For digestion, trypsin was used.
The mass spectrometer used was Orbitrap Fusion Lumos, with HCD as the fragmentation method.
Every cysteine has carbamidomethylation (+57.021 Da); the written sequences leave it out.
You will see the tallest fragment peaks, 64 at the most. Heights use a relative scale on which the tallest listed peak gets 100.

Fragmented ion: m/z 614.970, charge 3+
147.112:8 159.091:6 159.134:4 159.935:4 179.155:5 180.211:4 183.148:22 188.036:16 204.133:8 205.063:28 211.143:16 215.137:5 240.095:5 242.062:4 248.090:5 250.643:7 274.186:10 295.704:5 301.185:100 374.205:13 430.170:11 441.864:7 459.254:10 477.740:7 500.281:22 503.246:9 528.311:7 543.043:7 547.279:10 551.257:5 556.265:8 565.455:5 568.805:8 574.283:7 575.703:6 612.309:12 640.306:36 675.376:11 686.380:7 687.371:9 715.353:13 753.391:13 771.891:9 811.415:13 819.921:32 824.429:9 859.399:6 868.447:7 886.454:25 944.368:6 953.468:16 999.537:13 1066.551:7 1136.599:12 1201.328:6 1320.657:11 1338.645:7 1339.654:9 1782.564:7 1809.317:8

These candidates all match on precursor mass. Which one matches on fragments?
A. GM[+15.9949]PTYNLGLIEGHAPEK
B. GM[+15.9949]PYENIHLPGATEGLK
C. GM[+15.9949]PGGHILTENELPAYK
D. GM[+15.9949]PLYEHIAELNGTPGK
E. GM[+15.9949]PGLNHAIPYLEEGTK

D

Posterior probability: 99%
Peaks accounted for: y1 (147.11) | internal-PL-28 (183.15) | y2 (204.13) | b2 (205.06) | internal-PL (211.14) | y3 (301.19) | internal-PLY (374.21) | internal-YEH (430.17) | y5 (459.25) | y10(2+) (500.28) | internal-PLYE (503.25) | y6-17 (556.27) | y11(2+) (568.81) | internal-PLYEH (640.31) | y7 (686.38) | internal-PLYEHI (753.39) | y15-17(2+) (811.42) | y15(2+) (819.92) | y9-18 (868.45) | y9 (886.45) | y10 (999.54) | y11 (1136.60) | b12-64 (1320.66)